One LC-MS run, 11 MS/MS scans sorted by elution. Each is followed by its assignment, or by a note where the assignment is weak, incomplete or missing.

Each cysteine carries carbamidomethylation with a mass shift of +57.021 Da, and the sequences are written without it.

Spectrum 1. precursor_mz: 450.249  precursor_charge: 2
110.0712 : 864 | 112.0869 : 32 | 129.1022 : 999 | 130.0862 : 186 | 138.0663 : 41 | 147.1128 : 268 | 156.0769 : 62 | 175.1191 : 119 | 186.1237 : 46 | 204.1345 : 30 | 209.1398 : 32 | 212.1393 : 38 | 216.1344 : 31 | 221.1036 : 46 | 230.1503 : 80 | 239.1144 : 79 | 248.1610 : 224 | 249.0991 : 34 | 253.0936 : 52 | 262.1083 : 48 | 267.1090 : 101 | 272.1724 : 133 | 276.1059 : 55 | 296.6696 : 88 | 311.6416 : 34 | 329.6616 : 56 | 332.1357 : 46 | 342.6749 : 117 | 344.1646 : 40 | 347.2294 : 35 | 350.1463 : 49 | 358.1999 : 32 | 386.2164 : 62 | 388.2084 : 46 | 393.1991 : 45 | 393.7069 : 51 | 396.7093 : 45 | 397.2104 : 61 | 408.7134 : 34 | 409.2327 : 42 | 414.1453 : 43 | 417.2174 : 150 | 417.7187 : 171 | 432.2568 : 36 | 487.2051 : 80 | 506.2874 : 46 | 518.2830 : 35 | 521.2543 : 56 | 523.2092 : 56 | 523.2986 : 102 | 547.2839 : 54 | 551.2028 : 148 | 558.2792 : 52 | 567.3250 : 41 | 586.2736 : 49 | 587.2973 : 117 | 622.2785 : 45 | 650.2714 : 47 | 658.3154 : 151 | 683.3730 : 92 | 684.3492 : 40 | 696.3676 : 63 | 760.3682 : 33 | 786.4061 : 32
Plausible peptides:
  IKHDTTGK 65%
Peak identities:
147.1128 y1+
204.1345 y2+
521.2543 y5+
658.3154 y6+
329.6616 y6++
786.4061 y7+
393.7069 y7++
696.3676 b6+
129.1022 y1-H2O+
130.0862 y1-NH3+
186.1237 y2-H2O+
110.0712 imm(H)

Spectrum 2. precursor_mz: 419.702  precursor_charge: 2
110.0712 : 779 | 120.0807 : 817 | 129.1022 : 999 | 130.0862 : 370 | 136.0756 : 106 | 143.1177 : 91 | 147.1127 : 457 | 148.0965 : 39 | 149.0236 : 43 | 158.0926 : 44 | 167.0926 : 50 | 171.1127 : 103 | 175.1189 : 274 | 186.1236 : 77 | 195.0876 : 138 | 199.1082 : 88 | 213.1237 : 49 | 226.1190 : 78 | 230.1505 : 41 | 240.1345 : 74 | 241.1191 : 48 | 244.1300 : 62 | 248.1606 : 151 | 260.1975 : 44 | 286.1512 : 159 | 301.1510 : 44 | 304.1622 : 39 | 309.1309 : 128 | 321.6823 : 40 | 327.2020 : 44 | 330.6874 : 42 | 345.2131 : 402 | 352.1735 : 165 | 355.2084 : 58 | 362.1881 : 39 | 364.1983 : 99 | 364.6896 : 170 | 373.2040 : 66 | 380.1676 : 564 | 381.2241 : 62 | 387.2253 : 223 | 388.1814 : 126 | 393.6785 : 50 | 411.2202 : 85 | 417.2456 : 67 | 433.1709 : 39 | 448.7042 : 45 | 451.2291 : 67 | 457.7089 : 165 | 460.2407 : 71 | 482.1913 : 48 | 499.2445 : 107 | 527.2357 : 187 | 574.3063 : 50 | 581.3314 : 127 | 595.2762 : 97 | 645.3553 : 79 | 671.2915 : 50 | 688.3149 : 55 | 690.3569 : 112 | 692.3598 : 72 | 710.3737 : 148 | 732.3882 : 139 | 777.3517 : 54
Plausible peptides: no reliable match
Seems to contain ions of: HGGGAFSGKDPTK (3+), giving y1+ 147.1127, b2+ 195.0876, y2+ 248.1606, b4+ 309.1309, y3+ 345.2131, b5+ 380.1676, y4+ 460.2407, b6+ 527.2357, y6+ 645.3553, b8+ 671.2915, y7+ 732.3882

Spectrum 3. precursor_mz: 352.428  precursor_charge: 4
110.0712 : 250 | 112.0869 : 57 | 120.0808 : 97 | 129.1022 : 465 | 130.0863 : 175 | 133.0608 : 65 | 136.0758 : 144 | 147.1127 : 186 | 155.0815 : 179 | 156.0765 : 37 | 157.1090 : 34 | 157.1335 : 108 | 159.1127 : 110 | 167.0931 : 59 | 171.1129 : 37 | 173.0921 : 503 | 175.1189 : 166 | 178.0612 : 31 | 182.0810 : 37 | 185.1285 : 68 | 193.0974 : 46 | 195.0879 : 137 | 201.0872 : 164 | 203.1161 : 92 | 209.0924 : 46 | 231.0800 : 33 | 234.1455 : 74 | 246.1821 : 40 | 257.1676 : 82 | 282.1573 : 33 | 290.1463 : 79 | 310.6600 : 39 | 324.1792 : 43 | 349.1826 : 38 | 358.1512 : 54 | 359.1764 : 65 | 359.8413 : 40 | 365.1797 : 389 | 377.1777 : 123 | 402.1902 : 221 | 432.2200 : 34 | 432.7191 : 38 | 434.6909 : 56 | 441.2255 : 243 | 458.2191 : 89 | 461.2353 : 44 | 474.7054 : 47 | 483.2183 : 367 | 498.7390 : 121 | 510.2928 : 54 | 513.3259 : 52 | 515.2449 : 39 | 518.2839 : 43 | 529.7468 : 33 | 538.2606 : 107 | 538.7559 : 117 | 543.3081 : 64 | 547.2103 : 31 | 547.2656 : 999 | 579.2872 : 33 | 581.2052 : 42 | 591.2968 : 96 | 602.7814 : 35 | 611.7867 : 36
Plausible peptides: not identified

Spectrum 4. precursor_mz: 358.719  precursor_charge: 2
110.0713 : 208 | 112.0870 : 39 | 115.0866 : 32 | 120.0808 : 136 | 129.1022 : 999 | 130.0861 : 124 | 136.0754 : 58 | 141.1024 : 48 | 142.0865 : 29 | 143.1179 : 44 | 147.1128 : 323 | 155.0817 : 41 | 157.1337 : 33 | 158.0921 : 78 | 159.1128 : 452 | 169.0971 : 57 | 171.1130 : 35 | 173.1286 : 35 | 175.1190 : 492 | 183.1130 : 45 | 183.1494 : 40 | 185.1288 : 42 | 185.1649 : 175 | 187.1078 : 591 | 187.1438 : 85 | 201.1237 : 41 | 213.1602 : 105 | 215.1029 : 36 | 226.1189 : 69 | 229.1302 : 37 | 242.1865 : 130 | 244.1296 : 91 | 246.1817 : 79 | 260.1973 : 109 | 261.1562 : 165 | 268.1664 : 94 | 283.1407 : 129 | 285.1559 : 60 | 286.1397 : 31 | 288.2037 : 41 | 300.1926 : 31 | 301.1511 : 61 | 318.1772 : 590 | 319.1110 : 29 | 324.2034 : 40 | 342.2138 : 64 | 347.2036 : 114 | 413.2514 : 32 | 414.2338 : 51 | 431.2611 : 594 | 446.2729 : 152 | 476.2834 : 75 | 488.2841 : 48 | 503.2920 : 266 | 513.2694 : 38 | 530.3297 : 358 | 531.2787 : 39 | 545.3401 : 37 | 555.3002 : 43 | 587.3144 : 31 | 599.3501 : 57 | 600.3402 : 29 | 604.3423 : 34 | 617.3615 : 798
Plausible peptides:
  VSVIGNK 99%
Peak identities:
147.1128 y1+
261.1562 y2+
318.1772 y3+
431.2611 y4+
530.3297 y5+
617.3615 y6+
187.1078 b2+
129.1022 y1-H2O+
130.0861 y1-NH3+
244.1296 y2-NH3+
301.1511 y3-NH3+
413.2514 y4-H2O+
414.2338 y4-NH3+
599.3501 y6-H2O+
600.3402 y6-NH3+
169.0971 b2-H2O+
268.1664 b3-H2O+
159.1128 a2+
143.1179 internal IG-CO
171.1130 internal IG
185.1649 internal VI-CO
213.1602 internal VI
285.1559 internal IGN
300.1926 internal SVI

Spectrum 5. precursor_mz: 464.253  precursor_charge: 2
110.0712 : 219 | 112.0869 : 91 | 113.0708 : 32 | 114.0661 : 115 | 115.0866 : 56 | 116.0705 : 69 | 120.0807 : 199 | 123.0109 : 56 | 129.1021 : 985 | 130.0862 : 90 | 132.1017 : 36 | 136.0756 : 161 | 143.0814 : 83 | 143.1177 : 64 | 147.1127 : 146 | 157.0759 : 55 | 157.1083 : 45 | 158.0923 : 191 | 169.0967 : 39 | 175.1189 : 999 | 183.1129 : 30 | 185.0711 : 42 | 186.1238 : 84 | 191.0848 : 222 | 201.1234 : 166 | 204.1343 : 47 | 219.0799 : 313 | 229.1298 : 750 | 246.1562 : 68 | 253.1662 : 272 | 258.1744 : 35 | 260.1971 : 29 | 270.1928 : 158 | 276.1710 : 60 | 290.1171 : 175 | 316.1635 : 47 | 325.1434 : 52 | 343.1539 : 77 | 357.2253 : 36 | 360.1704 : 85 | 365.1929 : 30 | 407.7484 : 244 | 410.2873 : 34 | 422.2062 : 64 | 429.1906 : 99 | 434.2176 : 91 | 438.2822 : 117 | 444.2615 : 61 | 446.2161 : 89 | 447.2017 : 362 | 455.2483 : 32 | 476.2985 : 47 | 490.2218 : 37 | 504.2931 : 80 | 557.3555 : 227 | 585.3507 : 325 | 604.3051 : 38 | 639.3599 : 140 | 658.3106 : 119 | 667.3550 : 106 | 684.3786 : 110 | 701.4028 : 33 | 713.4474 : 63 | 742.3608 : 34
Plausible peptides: no reliable match

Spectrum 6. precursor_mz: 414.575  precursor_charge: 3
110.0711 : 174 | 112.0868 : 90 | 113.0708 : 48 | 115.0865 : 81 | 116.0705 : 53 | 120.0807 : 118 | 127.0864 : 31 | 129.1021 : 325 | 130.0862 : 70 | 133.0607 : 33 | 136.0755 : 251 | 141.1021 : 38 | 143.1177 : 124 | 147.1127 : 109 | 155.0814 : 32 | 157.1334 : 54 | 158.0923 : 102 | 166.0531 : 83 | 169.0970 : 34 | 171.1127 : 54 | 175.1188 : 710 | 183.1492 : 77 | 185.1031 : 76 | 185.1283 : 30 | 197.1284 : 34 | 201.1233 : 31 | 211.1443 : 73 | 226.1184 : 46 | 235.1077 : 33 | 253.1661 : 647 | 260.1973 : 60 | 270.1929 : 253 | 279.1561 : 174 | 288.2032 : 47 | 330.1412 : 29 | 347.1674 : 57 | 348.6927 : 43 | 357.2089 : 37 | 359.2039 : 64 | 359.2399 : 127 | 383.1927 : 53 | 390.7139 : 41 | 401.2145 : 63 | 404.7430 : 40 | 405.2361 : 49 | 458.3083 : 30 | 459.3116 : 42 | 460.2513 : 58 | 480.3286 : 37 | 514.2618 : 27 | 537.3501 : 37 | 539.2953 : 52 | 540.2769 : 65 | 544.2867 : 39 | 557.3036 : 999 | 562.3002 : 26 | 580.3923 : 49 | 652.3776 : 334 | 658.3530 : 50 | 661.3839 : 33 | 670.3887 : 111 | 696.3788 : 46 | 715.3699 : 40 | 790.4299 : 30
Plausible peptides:
  IGPALEGKTDLK 75%
Peak identities:
147.1127 y1+
260.1973 y2+
661.3839 y6+
790.4299 y7+
171.1127 b2+
129.1021 y1-H2O+
130.0862 y1-NH3+
357.2089 y3-H2O+
539.2953 b11-H2O++
143.1177 a2+

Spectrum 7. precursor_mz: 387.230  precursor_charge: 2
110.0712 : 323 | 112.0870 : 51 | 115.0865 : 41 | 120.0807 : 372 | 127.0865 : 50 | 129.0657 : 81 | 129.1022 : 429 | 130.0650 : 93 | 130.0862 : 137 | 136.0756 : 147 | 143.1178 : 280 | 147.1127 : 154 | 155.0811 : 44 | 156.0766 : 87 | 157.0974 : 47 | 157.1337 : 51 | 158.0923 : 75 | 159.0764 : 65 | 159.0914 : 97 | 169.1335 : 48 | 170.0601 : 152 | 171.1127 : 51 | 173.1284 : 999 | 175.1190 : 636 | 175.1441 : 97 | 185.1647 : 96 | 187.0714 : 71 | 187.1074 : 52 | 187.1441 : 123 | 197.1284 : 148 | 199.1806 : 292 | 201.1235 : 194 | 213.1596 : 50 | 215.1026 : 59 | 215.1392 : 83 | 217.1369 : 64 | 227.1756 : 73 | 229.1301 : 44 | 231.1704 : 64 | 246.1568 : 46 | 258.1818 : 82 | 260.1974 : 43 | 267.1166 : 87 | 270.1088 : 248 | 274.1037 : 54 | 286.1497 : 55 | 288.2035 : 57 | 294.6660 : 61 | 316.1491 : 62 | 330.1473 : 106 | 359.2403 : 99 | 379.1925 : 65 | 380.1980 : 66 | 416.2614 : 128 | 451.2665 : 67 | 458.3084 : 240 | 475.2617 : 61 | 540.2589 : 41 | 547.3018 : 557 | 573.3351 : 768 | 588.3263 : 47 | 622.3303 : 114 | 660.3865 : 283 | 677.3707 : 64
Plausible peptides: unassigned

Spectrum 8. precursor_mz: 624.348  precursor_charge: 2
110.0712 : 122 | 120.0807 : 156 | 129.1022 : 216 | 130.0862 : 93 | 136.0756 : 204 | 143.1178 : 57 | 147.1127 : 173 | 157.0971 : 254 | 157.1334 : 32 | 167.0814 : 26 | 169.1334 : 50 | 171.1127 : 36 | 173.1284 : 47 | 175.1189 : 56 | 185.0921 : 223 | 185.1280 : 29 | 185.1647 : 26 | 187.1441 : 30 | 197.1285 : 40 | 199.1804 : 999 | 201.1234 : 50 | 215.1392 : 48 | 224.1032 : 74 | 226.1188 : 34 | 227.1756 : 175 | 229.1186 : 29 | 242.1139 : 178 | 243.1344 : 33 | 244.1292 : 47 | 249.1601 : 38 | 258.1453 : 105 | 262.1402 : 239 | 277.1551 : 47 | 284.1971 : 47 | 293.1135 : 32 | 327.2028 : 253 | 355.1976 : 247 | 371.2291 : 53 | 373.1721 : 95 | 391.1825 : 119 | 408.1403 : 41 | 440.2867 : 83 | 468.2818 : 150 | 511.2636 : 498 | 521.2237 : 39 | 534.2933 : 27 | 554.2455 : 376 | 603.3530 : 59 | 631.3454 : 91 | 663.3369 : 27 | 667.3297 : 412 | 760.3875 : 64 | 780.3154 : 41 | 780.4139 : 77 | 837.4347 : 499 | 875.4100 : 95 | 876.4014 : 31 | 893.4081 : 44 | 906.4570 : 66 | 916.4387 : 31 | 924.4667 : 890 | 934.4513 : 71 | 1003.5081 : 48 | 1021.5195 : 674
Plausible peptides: unassigned

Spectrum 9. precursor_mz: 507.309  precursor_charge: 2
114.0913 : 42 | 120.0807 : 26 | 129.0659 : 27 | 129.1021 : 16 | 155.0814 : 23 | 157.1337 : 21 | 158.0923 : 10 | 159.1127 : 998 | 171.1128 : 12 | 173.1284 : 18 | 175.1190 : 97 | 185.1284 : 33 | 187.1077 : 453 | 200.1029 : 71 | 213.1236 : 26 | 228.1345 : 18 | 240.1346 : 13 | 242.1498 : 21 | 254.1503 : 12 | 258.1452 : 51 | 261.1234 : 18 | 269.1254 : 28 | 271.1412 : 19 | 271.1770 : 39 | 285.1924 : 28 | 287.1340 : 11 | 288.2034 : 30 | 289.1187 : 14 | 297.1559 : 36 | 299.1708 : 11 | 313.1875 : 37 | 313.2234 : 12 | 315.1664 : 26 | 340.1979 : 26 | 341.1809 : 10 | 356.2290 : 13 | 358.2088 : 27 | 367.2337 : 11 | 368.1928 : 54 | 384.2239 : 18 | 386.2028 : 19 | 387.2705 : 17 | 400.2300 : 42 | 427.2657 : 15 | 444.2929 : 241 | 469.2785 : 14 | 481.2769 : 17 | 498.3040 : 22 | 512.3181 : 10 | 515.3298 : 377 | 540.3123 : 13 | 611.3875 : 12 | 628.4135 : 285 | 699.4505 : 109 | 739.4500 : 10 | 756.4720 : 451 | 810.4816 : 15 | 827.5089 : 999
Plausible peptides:
  EKQILNLR 85%
Peak identities:
175.1190 y1+
288.2034 y2+
515.3298 y4+
628.4135 y5+
756.4720 y6+
258.1452 b2+
386.2028 b3+
158.0923 y1-NH3+
271.1770 y2-NH3+
611.3875 y5-NH3+
739.4500 y6-NH3+
240.1346 b2-H2O+
368.1928 b3-H2O+
481.2769 b4-H2O+
358.2088 a3+
498.3040 p-H2O++
469.2785 internal QILN

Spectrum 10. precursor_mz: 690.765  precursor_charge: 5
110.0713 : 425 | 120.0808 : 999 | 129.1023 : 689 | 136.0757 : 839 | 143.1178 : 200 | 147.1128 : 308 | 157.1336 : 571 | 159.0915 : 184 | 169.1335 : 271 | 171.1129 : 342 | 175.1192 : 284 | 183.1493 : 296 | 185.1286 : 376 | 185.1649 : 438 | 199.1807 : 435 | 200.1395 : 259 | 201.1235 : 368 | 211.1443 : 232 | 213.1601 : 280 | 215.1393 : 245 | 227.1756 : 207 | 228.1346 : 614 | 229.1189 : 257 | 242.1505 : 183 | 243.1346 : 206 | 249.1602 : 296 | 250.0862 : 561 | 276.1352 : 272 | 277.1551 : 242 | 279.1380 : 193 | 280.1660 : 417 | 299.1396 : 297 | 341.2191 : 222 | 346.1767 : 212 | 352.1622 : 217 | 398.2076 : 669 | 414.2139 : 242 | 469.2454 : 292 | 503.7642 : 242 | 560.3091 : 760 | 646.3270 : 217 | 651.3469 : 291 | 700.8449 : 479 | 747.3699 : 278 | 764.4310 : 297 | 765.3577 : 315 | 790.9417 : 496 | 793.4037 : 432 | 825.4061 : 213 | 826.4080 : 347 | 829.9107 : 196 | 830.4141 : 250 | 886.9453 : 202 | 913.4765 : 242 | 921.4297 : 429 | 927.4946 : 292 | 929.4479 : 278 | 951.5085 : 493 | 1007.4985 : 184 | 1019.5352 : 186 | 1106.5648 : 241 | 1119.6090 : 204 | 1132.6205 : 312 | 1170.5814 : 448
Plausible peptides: no reliable match

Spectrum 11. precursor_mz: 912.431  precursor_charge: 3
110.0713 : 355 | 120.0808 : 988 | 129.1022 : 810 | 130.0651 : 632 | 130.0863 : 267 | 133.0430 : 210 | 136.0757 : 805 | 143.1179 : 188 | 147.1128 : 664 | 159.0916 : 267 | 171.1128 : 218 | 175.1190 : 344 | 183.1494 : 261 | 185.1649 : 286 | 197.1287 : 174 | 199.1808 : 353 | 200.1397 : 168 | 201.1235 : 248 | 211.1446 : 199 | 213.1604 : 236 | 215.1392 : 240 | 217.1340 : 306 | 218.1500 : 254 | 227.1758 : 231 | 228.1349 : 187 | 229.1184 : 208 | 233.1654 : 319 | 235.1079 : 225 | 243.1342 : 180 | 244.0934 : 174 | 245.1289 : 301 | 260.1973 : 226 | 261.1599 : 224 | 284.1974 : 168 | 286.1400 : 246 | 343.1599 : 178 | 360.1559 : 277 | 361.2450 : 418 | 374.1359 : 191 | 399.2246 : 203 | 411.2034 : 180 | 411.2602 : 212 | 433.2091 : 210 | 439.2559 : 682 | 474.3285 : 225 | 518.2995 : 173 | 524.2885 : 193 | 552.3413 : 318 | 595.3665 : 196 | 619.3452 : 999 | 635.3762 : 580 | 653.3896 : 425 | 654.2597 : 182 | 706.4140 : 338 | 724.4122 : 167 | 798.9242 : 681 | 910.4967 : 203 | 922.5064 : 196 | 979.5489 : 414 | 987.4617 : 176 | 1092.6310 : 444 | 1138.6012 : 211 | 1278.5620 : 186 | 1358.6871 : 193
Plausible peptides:
  IPFAACEQCTQAGYDLWEHLIGR 90%
Peak identities:
175.1190 y1+
595.3665 y5+
724.4122 y6+
910.4967 y7+
1138.6012 y9+
1358.6871 y11+
211.1446 b2+
183.1494 a2+
284.1974 internal LIG
110.0713 imm(H)
120.0808 imm(F)
133.0430 imm(C(cam))
136.0757 imm(Y)
159.0916 imm(W)

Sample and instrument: The proteins had been digested by trypsin. Peptides were fragmented with HCD and the spectra were recorded on Orbitrap Exploris 480.